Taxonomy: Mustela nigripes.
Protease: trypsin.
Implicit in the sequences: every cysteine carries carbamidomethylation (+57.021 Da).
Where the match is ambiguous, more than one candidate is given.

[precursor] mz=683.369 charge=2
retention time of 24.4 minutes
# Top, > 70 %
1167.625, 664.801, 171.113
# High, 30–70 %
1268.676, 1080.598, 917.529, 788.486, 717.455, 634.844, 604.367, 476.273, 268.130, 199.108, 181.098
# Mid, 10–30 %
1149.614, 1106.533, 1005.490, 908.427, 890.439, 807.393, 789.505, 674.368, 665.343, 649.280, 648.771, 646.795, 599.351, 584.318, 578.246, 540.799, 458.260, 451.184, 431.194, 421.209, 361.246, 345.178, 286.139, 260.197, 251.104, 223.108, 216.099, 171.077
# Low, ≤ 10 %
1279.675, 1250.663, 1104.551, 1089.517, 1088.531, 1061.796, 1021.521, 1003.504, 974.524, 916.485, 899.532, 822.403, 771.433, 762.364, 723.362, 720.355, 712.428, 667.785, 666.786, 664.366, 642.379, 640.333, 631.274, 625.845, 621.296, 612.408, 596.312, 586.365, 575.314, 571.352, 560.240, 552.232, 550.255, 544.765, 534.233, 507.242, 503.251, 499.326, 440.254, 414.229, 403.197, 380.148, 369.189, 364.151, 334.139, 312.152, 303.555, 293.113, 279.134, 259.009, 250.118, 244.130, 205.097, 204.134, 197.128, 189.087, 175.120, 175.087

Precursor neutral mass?
With 1.00728 as the proton mass, (m/z − 1.00728) × 2 = 1364.723 Da.

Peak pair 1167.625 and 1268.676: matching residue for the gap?
Observed 101.051, residue mass 101.048, matched to threonine (T).

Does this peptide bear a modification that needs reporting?
No modifications to list.

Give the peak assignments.
260.197 = y2 +IK, 361.246 = y3 +T, 476.273 = y4 +D, 604.367 = y5 +K, 717.455 = y6 +I, 788.486 = y7 +A, 917.529 = y8 +E, 1080.598 = y9 +Y, 540.799 = y9++, 1167.625 = y10 +S, 584.318 = y10++, 1268.676 = y11 +T, 634.844 = y11++, 199.108 = b2 +PT, 286.139 = b3 +S, 578.246 = b5 +YE, 649.280 = b6 +A, 762.364 = b7 +I, 1005.490 = b9 +KD, 503.251 = b9++, 1106.533 = b10 +T, 458.260 = y4-H2O, 586.365 = y5-H2O, 899.532 = y8-H2O, 1149.614 = y10-H2O, 575.314 = y10-H2O++, 1250.663 = y11-H2O, 625.845 = y11-H2O++, 181.098 = b2-H2O, 268.130 = b3-H2O, 431.194 = b4-H2O, 560.240 = b5-H2O, 631.274 = b6-H2O, 1088.531 = b10-H2O, 1089.517 = b10-NH3, 544.765 = b10-H2O++, 171.113 = a2, 550.255 = a5, 674.368 = p-H2O++, 171.077 = int(TS-H2O), 189.087 = int(TS), 223.108 = int(SY-CO), 244.130 = int(KD), 251.104 = int(SY), 293.113 = int(YE), 345.178 = int(KDT), 364.151 = int(YEA), 380.148 = int(SYE), 451.184 = int(SYEA)

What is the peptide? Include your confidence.
PTSYEAIKDTIK (prob. 0.99)